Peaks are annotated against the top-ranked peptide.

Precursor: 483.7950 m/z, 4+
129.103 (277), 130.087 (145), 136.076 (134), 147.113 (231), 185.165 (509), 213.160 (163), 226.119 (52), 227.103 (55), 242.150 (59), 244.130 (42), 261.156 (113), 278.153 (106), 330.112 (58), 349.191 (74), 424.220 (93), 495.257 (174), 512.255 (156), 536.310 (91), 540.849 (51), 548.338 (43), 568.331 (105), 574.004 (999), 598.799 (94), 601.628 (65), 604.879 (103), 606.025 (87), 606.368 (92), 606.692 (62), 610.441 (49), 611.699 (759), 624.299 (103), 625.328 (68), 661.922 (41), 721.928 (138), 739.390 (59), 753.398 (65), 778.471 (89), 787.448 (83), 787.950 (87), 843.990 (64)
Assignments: 147.113 (y1); 278.153 (y2); 349.191 (y3); 512.255 (y4); 753.398 (y6); 536.310 (y13^3+); 574.004 (y14^3+); 611.699 (y15^3+); 213.160 (b2); 129.103 (y1-H2O); 130.087 (y1-NH3); 185.165 (a2); 242.150 (int(QI)); 136.076 (immonium Y)
ID: VLLVRLKKNDQIYAMK
P(correct): 99%
Modifications: none | Calculated monoisotopic mass: 1931.1390 Da | Explained intensity: 65% | Protein match: Protein kinase C zeta type (PRKCZ, Q05513)

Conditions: The specimen is from Homo sapiens. Digestion: trypsin. Tandem mass spectra were obtained by HCD.